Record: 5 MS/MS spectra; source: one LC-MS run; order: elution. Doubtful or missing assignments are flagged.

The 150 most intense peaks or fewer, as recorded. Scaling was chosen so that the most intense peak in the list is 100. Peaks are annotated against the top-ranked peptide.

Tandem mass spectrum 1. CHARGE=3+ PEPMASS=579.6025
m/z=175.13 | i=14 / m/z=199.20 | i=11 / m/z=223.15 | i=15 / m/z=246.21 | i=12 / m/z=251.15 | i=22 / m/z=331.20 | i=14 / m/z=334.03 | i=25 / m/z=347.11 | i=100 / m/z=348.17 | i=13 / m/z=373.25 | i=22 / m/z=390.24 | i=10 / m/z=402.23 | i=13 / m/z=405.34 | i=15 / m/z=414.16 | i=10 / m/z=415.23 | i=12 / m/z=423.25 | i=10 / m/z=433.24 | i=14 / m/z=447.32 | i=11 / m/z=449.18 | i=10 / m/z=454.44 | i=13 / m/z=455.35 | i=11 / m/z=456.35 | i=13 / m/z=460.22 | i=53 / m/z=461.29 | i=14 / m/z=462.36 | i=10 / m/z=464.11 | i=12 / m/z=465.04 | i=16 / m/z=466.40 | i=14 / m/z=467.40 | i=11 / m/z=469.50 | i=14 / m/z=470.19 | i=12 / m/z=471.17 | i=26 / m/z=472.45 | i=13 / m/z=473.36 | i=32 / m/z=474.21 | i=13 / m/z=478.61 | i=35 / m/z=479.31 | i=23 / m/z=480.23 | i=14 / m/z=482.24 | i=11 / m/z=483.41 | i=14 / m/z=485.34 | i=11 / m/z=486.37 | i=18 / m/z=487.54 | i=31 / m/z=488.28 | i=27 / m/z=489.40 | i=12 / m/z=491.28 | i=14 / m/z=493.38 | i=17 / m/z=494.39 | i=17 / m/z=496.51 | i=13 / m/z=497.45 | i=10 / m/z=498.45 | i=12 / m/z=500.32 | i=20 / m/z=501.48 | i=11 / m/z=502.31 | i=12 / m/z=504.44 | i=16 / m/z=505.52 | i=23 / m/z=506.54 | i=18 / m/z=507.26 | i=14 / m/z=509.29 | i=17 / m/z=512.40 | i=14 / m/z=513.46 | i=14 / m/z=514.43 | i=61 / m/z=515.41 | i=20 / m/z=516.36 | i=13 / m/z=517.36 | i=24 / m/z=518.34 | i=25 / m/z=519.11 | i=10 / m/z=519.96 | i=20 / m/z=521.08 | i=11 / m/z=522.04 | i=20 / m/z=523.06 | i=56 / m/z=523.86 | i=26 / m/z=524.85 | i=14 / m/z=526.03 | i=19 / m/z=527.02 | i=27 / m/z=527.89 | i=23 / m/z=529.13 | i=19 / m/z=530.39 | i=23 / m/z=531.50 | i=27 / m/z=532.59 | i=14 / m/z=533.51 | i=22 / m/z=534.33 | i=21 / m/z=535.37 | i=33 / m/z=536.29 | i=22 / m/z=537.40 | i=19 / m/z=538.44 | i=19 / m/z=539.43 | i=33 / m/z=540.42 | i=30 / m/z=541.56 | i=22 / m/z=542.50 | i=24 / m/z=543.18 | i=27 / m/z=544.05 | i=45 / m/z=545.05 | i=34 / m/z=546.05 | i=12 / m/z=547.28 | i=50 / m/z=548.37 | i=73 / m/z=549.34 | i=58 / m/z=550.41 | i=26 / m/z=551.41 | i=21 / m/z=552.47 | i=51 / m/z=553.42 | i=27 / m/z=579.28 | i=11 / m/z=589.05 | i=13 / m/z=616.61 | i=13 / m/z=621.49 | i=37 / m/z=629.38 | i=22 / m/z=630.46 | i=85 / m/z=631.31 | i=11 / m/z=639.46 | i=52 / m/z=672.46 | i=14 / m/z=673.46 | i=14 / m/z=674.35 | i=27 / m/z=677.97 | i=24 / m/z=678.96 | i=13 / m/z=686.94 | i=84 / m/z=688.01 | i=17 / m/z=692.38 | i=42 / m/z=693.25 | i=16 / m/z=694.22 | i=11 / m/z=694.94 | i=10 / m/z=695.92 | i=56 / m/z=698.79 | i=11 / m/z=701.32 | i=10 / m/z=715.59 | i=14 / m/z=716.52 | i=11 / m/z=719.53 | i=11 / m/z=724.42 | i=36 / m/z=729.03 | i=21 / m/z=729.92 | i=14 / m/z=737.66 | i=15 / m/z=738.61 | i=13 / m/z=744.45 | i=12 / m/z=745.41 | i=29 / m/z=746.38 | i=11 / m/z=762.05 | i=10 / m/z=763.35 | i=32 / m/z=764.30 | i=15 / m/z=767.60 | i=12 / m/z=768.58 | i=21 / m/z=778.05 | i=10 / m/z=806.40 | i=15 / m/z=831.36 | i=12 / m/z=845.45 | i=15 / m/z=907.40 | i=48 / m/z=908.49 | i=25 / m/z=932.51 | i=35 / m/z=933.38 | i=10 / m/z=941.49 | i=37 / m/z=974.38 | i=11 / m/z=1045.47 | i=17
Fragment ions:
ion	m/z
y1	175.13
y3	347.11
b7++	423.25
y4	460.22
y4 iso1	461.29
b8++	487.54
b9++	523.06
b11++	639.46
y6	692.38
y6 iso1	693.25
b12++	695.92
b13++	724.42
b6	744.45
y7	763.35
y7 iso1	764.30
b7	845.45
b8	974.38
b9	1045.47
Sequences that fit:
#1 YVTHDQTEAMTLGDR (confidence 0.99)
Theoretical neutral mass: 1735.7835 Da | Error: +1.2 ppm | Bond coverage: 8 of 14 | Order not fixed by the main ion series: Y1-Q6, M10-T11

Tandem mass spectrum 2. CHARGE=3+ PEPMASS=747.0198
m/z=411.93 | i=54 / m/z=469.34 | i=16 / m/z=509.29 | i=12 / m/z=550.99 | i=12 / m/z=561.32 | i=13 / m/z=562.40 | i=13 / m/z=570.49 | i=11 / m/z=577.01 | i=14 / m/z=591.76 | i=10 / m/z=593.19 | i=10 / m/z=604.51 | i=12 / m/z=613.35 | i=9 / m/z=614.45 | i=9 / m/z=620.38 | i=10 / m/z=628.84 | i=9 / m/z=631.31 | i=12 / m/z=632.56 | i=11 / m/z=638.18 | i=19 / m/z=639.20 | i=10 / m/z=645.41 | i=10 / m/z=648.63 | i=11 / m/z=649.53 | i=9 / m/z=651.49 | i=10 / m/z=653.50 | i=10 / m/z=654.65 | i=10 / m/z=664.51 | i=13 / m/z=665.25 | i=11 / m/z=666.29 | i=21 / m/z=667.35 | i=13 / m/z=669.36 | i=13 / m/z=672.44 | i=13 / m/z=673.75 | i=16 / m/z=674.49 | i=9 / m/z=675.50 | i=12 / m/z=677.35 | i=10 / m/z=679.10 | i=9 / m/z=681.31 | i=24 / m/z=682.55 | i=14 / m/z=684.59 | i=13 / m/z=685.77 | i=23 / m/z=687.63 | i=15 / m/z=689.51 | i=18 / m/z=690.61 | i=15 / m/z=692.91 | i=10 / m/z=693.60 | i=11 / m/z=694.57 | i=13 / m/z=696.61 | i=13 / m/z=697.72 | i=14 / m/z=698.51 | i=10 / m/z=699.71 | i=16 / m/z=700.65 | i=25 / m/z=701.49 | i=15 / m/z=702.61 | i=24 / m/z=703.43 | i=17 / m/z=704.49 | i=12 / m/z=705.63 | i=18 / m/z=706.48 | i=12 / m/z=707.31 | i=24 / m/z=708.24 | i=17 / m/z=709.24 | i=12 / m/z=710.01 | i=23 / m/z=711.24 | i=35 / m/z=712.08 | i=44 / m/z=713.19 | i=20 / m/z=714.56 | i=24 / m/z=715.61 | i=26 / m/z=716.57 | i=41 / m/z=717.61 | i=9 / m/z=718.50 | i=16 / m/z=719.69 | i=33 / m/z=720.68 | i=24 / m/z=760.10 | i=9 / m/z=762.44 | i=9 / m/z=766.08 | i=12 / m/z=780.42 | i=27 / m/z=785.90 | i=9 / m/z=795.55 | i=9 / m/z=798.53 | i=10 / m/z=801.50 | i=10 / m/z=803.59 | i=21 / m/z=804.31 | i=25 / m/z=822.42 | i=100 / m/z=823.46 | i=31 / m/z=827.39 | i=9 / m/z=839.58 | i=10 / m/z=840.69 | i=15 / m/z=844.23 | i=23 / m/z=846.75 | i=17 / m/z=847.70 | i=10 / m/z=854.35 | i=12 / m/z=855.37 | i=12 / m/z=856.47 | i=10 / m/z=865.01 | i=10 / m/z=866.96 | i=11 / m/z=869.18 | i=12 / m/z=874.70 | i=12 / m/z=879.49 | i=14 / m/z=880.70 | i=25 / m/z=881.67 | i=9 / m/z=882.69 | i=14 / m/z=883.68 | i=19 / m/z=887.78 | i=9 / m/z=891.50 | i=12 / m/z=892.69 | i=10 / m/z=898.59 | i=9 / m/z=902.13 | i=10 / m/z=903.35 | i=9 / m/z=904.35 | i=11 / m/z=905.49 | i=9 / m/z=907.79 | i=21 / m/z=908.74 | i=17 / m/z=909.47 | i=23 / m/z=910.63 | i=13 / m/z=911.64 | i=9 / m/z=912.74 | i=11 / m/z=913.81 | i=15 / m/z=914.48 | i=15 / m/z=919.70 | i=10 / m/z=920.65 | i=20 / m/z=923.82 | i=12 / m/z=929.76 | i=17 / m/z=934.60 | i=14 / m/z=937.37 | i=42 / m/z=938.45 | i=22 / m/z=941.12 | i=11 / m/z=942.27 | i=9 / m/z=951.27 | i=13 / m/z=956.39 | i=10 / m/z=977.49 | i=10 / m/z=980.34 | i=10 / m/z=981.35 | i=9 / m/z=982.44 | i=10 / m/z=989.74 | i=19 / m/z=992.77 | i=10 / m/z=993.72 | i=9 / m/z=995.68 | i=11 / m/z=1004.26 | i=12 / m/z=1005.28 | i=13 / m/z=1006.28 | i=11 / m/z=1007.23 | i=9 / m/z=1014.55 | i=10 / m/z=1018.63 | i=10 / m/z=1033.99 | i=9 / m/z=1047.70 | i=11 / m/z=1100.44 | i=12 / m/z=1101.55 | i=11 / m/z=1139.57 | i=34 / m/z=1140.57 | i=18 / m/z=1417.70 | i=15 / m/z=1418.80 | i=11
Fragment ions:
ion	m/z
y7++	411.93
y9++	550.99
b10++	570.49
b6	681.31
b7-H2O	762.44
b7	780.42
y7	822.42
y7 iso1	823.46
b14++	839.58
b8	909.47
b8 iso1	910.63
y8	937.37
y8 iso1	938.45
y16++	977.49
y9	1100.44
b10	1139.57
b10 iso1	1140.57
b12	1417.70
b12 iso1	1418.80
Sequences that fit:
#1 IN[Deamidated]GFTFVETEYDPYTNTVK (confidence 0.75)

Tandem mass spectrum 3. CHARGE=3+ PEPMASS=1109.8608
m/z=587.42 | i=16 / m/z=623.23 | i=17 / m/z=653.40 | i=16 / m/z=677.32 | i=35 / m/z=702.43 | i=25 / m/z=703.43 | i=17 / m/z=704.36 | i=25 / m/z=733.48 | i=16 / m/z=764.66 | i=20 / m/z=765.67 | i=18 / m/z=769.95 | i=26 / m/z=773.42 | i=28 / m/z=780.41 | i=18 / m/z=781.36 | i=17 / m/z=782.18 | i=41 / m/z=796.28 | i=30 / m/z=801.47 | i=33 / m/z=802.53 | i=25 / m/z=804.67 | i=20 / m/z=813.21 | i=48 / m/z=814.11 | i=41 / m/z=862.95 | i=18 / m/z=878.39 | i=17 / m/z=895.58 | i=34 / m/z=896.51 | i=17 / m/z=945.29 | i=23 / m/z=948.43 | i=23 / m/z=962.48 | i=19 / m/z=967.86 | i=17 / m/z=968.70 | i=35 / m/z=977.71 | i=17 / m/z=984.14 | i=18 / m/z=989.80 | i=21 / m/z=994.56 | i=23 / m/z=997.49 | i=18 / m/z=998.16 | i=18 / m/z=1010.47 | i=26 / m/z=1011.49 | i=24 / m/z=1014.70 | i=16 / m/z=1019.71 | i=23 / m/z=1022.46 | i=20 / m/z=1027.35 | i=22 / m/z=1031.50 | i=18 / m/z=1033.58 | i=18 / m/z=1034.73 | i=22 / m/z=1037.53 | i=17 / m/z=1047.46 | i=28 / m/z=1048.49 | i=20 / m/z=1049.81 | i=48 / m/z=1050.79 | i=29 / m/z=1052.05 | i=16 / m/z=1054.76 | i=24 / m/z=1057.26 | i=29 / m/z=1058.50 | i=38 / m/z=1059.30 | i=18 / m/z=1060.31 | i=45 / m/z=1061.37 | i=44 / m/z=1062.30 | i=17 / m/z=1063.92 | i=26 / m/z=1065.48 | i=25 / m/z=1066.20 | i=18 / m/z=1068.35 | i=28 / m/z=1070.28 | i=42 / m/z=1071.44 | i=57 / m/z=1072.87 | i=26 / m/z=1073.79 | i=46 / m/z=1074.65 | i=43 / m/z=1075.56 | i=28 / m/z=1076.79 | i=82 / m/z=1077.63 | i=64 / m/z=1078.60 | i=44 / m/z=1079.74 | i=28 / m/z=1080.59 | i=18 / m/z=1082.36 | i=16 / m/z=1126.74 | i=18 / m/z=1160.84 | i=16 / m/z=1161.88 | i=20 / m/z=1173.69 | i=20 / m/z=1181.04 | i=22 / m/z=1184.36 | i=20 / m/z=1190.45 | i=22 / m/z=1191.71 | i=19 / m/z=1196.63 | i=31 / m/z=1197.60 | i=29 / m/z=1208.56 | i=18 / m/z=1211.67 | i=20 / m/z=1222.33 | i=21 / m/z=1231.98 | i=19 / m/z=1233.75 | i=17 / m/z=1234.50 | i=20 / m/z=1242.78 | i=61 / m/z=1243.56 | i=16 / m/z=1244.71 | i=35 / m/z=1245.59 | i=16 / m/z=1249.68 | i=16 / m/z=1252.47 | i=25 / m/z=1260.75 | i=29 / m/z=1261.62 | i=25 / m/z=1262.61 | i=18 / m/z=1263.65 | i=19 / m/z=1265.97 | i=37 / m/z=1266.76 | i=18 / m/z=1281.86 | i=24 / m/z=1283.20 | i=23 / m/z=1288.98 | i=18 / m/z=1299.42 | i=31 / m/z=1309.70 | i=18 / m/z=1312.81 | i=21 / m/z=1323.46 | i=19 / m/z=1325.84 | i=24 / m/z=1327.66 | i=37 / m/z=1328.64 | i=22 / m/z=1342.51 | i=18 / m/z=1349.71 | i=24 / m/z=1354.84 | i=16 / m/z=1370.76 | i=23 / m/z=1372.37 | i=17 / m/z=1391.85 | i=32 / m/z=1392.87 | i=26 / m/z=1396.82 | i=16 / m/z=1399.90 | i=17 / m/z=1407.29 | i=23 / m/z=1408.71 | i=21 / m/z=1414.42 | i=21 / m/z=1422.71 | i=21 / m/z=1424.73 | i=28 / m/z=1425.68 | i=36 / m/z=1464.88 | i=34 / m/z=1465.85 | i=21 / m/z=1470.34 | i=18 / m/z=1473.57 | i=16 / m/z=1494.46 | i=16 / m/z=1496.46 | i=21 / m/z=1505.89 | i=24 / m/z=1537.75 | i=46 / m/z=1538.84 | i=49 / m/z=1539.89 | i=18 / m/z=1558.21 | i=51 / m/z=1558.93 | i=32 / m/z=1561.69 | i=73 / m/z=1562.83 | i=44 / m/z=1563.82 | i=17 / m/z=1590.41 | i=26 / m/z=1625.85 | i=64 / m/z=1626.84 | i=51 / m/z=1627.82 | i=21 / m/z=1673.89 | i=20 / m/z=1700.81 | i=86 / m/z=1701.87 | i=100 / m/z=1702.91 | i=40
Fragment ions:
ion	m/z
b6	702.43
b13++	769.95
b7	801.47
b16++	968.70
y27+++	1071.44
y10	1173.69
b10	1191.71
y11	1260.75
y11 iso1	1261.62
y21++	1263.65
b21++	1265.97
b22++	1323.46
y12	1391.85
y12 iso1	1392.87
b23++	1396.82
b12-NH3	1408.71
y24++	1414.42
b12	1425.68
b25++	1505.89
b13	1538.84
b13 iso1	1539.89
y14	1625.85
y14 iso1	1626.84
b14	1701.87
b14 iso1	1702.91
Sequences that fit:
#1 DRDIAMVFQN[Deamidated]YALYPHMSVYDNM[Oxidation]AFGLK picked at isotope +1 (confidence 0.60)
#2 DRDIAMVFQNYALYPHMSVYDNM[Oxidation]AFGLK picked at isotope +2 (confidence 0.15)
#3 DRDIAMVFQ[Deamidated]NYALYPHMSVYDNM[Oxidation]AFGLK picked at isotope +1 (confidence 0.05)

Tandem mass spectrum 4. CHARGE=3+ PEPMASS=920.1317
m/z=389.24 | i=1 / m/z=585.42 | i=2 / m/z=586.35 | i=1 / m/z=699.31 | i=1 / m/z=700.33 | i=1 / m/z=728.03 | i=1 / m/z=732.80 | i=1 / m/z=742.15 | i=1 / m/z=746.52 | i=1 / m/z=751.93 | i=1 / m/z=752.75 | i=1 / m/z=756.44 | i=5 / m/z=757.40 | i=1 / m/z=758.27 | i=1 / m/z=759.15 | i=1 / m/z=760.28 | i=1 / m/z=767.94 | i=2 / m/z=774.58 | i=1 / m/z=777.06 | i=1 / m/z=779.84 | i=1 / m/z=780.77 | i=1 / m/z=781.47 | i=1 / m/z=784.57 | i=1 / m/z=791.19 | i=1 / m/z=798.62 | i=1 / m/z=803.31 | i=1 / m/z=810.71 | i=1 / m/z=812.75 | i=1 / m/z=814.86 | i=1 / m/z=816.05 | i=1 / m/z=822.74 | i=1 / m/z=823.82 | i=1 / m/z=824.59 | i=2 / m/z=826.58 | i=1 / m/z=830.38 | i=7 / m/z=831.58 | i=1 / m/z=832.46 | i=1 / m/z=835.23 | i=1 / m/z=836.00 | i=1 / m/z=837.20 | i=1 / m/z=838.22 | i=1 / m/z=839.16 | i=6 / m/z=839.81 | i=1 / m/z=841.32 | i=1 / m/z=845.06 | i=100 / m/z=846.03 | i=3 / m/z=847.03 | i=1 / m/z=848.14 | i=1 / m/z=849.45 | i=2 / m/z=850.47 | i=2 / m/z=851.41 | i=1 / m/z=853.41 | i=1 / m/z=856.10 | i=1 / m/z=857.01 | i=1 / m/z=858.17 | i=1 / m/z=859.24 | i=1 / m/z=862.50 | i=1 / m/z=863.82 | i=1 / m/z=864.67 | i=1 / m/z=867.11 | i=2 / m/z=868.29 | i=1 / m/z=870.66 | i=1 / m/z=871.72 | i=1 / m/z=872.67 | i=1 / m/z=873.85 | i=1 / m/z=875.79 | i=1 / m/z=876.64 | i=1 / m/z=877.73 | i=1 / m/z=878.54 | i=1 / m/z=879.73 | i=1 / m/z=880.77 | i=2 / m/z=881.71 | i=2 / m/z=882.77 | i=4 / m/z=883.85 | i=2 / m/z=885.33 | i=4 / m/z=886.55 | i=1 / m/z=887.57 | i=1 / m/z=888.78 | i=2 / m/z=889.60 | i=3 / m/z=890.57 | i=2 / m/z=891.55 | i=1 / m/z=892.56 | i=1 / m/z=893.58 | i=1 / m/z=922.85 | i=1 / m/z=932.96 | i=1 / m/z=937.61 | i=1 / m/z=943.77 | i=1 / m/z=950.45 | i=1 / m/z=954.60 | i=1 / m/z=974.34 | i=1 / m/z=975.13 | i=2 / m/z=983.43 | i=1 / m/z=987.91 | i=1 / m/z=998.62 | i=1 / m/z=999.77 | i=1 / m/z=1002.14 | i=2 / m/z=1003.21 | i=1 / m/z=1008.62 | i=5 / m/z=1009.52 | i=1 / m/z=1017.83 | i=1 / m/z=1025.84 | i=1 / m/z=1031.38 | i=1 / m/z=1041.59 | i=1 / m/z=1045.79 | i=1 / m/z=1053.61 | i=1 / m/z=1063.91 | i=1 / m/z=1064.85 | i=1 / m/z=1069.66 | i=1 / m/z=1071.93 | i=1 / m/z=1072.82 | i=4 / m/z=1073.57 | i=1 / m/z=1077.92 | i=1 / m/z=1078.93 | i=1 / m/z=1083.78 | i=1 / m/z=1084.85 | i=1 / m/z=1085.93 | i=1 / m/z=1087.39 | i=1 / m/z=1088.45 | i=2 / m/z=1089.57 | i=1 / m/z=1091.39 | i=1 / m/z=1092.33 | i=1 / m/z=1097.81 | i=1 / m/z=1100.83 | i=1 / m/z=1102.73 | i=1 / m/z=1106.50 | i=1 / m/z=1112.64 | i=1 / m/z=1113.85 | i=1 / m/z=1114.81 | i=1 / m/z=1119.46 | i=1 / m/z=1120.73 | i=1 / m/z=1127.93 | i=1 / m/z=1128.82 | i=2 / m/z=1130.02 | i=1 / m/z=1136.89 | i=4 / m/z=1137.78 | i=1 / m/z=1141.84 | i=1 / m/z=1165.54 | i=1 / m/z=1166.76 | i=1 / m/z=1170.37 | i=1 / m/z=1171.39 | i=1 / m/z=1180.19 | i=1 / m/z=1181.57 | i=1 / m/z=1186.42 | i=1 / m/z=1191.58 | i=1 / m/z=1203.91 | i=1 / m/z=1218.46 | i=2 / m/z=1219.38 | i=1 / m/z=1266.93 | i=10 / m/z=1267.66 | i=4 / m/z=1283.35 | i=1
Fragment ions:
ion	m/z
y7	756.44
y7 iso1	757.40
b14++	845.06
y8	885.33
b17++	1002.14
y18++	1008.62
y19++	1072.82
y20++	1136.89
y22++	1266.93
Sequences that fit:
#1 ILPYQQGDFEALYEALEGNPVTIR with a sodium ion in place of a proton (+21.982 Da); the site is not settled (confidence 0.40)

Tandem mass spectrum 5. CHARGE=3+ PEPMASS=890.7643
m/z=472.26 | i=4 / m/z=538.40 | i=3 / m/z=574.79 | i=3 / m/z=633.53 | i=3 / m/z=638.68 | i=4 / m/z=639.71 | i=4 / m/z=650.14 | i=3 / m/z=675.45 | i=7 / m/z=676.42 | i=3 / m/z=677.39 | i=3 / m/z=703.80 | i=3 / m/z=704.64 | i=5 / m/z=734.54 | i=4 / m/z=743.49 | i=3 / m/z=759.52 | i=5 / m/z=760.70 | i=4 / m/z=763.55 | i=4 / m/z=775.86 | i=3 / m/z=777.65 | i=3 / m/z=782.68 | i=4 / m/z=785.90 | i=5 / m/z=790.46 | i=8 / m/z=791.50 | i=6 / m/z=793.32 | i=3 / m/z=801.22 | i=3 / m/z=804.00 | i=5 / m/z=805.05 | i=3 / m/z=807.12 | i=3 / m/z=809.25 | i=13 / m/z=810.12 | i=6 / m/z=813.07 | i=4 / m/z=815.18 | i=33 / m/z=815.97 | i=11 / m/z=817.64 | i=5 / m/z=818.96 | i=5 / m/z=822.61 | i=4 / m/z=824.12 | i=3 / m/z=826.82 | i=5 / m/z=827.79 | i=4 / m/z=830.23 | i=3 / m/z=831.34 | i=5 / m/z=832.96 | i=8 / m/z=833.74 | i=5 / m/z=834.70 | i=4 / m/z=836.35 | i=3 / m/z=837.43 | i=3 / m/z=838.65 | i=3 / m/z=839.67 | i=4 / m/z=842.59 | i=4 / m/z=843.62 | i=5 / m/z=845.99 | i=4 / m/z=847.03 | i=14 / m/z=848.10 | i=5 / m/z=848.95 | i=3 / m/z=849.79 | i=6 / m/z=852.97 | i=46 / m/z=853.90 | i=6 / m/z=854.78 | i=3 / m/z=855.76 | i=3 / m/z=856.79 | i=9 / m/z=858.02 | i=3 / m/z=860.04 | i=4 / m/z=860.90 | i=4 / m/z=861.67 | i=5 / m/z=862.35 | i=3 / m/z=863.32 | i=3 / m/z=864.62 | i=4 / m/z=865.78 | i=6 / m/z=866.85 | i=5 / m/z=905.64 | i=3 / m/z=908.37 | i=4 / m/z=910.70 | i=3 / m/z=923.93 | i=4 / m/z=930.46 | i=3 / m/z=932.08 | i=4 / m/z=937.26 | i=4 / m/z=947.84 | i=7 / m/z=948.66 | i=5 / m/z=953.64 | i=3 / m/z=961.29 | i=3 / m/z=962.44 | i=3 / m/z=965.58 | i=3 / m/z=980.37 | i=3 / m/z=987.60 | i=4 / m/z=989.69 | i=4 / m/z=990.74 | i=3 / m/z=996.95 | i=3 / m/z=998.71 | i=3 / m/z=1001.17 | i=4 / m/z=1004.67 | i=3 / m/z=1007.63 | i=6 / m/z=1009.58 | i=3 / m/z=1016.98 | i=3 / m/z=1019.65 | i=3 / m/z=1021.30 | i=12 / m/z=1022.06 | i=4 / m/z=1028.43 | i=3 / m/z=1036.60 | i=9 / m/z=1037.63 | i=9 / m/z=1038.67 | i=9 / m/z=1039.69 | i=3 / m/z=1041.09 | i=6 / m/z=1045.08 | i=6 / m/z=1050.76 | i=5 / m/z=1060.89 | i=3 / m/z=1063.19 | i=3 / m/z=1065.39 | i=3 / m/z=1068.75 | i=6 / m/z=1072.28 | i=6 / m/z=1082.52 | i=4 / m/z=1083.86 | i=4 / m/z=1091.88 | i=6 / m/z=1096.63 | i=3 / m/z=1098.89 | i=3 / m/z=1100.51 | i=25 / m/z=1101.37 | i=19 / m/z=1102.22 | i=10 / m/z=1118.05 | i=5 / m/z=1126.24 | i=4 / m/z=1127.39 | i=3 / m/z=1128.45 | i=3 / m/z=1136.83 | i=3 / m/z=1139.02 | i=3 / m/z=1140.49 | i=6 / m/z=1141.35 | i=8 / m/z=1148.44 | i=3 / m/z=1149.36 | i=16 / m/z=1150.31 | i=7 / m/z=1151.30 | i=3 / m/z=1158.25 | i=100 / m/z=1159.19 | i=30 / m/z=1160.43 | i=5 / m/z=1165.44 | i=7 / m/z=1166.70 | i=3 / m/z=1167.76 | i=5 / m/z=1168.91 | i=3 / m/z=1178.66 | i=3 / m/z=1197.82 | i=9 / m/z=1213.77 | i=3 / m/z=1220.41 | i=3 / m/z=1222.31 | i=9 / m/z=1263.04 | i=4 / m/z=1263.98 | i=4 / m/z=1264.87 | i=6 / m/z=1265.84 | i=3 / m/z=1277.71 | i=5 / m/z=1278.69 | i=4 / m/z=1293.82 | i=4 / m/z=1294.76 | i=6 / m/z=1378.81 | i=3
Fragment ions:
ion	m/z
y4	538.40
y5	675.45
y5 iso1	676.42
y6	790.46
y20+++	815.18
y13++	832.96
y16++	1021.30
y8	1036.60
y18++	1100.51
y10	1294.76
Sequences that fit:
#1 DLKNGTFTEEQIQ[Deamidated]EFVDHFIMK (confidence 0.50)
#2 DLKN[Deamidated]GTFTEEQIQEFVDHFIMK (confidence 0.20)
#3 DLKNGTFTEEQ[Deamidated]IQEFVDHFIMK (confidence 0.20)

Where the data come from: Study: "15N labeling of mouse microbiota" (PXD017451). Recorded for this sample: organism: Mus musculus gut microbiota; material: stool; treatment: 15N-labelled diet; mixture: labelled sample plus unlabelled day 0 reference. Proteins were subjected to digestion with trypsin. Mass spectrometer: LTQ Orbitrap Elite. Fragmentation method: CID. Fragment m/z values are accurate only to about 0.5.